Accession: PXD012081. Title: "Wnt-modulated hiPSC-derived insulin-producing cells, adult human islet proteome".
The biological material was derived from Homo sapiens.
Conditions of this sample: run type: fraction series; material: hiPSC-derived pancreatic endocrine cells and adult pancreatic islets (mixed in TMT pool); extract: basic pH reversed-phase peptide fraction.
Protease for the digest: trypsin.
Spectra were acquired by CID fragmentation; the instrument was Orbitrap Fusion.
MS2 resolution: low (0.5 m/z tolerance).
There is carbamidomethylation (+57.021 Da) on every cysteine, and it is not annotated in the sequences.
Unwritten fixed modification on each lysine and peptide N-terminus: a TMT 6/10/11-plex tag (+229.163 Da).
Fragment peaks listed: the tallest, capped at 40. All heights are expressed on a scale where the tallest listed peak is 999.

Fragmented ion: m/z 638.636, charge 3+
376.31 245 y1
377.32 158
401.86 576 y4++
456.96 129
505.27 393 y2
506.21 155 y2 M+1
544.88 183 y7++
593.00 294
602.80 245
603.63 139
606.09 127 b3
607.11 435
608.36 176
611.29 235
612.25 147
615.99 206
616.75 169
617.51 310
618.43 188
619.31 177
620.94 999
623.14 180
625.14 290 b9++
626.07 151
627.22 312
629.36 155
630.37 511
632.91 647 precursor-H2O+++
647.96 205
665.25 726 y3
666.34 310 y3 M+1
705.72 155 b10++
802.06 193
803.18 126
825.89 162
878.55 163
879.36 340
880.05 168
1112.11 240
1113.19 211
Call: CESGYTGQHCEK - high, 99%
Explained intensity: 35%
Bonds covered: 6 of 11
From protein: Tomoregulin-1 (TMEFF1, Q8IYR6)
Protein positions: 301-312
Taxon: Homo sapiens